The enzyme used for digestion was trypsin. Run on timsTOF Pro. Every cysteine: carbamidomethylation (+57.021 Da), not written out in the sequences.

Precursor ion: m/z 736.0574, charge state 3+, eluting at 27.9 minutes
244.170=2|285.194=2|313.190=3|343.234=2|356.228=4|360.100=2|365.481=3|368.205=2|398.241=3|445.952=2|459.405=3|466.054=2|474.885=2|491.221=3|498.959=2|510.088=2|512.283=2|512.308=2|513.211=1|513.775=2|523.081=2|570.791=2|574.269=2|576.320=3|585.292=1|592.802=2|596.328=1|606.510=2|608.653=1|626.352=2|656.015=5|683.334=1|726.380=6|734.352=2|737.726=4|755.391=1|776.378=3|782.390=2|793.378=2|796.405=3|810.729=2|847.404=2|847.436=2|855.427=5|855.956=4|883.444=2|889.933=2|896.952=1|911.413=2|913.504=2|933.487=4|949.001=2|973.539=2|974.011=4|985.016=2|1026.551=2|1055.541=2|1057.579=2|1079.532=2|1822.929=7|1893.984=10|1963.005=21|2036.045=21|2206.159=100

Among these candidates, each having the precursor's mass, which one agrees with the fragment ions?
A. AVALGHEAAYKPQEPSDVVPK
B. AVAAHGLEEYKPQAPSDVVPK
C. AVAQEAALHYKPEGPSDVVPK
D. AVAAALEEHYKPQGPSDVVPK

It is D, AVAAALEEHYKPQGPSDVVPK. How many b and y ions match? 4 for A, 7 for B, 4 for C and 13 for D.

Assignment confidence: 0.99
Matched peaks: 244.170 y2 | 285.194 a4 | 313.190 b4 | 343.234 y3 | 512.283 y10++ | 576.320 y11++ | 626.352 b7 | 726.380 y13++ | 755.391 b8 | 782.390 y14-NH3++ | 855.427 y15++ | 974.011 y18-H2O++ | 1822.929 y16 | 1893.984 y17 | 1963.005 b19 | 2036.045 y19 | 2206.159 prec